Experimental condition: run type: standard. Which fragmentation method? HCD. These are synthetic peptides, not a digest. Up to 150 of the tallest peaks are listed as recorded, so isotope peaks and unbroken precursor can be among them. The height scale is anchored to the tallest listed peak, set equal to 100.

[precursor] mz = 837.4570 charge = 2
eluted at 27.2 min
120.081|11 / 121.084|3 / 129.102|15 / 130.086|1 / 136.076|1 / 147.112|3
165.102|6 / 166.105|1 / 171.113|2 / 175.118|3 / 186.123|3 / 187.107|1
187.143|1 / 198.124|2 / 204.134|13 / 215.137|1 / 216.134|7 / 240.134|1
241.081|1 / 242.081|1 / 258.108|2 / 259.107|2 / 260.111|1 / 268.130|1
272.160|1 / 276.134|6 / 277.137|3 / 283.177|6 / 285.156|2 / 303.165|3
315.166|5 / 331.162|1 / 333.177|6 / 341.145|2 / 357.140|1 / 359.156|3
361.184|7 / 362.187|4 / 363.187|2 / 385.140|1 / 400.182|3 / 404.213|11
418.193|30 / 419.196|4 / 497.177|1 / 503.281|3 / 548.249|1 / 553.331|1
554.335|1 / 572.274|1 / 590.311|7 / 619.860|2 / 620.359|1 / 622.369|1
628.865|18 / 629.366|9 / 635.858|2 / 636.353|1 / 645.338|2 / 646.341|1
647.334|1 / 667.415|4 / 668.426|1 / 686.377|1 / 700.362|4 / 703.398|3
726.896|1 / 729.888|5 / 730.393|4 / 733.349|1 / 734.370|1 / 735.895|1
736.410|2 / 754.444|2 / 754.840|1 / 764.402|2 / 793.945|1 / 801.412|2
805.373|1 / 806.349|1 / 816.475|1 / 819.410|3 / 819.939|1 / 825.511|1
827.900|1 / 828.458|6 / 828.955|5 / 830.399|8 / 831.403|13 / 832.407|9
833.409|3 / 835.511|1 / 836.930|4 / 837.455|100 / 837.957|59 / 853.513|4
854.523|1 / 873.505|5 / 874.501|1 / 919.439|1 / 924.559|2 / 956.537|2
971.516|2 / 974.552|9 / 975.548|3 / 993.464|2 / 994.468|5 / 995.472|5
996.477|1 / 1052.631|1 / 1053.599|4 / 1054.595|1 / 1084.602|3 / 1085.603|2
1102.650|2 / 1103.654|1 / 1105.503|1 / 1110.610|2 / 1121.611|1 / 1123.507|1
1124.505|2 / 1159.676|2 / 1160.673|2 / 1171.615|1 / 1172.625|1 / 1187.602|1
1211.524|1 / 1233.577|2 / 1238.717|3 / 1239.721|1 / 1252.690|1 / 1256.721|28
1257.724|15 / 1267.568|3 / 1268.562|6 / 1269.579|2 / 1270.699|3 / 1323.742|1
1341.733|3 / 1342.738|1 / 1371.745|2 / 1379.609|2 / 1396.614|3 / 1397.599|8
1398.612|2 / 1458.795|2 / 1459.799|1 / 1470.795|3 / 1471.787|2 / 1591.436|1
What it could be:
1) SKSDPGKTGLLSVAEGK | 99%
PTMs: none | Calculated mass: 1672.8996 Da | Measured neutral mass: 1672.899 Da | Stretches of unproven order: none
Fragment assignments:
ion	m/z
y1	147.112
y2	204.134
y3	333.177
y4	404.213
y5	503.281
y6	590.311
y7	703.398
y8	816.475
y9	873.505
y10	974.552
y11	1102.650
y12	1159.676
y13	1256.721
y13^2	628.865
y14	1371.745
y14^2	686.377
y15	1458.795
y15^2	729.888
y16^2	793.945
b2	216.134
b3	303.165
b4	418.193
b6	572.274
b7	700.362
b8	801.412
b10	971.516
b11	1084.602
b12	1171.615
b13	1270.699
b13^2	635.858
b14	1341.733
b15	1470.795
b15^2	735.895
b16^2	764.402
y1-H2O	129.102
y1-NH3	130.086
y2-H2O	186.123
y2-NH3	187.107
y3-H2O	315.166
y10-H2O	956.537
y13-H2O	1238.717
y13-H2O^2	619.860
b2-H2O	198.124
b3-H2O	285.156
b4-H2O	400.182
b13-H2O	1252.690
b14-H2O	1323.742
b15-H2O^2	726.896
parent-H2O^2	828.458
parent^2	837.455
int GL	171.113
int AEG	258.108
int TGL	272.160
int PGK	283.177
int KSD	331.162
int SDPG	357.140
b4 iso1	419.196
y13-H2O^2 iso1	620.359
y13^2 iso1	629.366
y15^2 iso1	730.393
parent-H2O^2 iso1	828.955
parent^2 iso1	837.957
y9 iso1	874.501
y10 iso1	975.548
b11 iso1	1085.603
y11 iso1	1103.654
y12 iso1	1160.673
b12 iso1	1172.625
y13-H2O iso1	1239.721
y13 iso1	1257.724
b14 iso1	1342.738
y15 iso1	1459.799
b15 iso1	1471.787